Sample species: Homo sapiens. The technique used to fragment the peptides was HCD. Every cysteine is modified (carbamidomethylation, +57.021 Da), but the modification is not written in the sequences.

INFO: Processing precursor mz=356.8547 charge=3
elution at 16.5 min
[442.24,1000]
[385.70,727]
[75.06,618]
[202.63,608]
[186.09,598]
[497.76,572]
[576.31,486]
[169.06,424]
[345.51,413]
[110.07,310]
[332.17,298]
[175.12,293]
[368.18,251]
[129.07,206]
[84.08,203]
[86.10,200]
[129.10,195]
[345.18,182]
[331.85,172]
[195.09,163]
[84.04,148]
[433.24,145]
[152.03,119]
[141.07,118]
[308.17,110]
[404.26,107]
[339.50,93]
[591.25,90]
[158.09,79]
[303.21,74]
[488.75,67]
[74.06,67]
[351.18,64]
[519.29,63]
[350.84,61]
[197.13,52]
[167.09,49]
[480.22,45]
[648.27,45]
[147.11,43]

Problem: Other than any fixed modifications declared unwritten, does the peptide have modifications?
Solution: No reportable modification.

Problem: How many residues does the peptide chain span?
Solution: Peptide length = 10 residues.

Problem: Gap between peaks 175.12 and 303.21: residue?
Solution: Difference 128.09, in line with lysine (K) (residue mass 128.09).

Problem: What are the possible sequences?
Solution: GQLGHGDTKR
Certainty: 90%

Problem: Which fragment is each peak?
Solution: 175.12 (y1); 303.21 (y2); 404.26 (y3); 202.63 (y3^2+); 519.29 (y4); 576.31 (y5); 385.70 (y7^2+); 442.24 (y8^2+); 186.09 (b2); 433.24 (y8-18^2+); 497.76 (y9-17^2+); 169.06 (b2-17); 648.27 (b7-17); 158.09 (a2); 351.18 (parent-17^3+); 167.09 (internal-GH-28); 195.09 (internal-GH); 308.17 (internal-LGH); 345.18 (internal-DTK); 74.06 (T immonium); 84.04 (Q-17 immonium); 84.08 (K-17 immonium); 86.10 (L/I immonium); 110.07 (H immonium)